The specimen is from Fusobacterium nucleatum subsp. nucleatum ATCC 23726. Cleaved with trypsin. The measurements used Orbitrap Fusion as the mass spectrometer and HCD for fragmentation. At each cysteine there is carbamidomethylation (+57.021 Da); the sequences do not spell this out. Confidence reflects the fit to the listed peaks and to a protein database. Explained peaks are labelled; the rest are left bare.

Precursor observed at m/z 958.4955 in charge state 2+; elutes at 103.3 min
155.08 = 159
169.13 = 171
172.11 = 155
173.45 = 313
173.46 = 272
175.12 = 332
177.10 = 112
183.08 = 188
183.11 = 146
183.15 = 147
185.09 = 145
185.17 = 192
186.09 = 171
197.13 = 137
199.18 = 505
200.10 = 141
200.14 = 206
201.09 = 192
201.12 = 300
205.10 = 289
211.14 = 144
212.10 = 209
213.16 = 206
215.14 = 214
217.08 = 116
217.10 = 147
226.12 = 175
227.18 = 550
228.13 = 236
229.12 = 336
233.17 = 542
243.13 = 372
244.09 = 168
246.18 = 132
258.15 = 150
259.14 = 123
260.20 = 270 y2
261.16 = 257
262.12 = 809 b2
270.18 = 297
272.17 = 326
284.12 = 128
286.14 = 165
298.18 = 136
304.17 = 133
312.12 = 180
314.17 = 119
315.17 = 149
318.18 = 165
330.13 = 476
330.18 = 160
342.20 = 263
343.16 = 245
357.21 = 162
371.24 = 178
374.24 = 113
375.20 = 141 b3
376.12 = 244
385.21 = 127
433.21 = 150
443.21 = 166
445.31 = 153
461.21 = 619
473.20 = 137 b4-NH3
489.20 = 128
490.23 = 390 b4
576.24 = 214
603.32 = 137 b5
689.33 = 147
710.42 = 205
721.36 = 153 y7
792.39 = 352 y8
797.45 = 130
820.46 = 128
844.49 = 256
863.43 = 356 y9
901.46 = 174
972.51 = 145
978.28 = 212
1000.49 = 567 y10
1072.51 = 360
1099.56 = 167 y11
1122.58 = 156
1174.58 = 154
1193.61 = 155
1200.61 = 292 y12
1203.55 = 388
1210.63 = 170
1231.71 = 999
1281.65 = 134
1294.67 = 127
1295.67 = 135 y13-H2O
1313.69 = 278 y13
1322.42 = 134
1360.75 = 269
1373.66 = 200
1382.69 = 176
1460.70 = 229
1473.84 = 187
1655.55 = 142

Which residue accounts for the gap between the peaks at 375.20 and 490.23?
The interval measures 115.03 and matches aspartate (D), residue mass 115.03.

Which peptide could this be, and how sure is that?
FNIDILTVHAAGGSEMLK
Match probability: 0.90
Likely co-fragmented peptide: LIVESGLMDCSPIEVPR [z=2] - 175.12: y1, 227.18: b2, 272.17: y2, 371.24: y3, 710.42: y6, 797.45: y7, 1072.51: y9, 1203.55: y10, 1373.66: y12, 1460.70: y13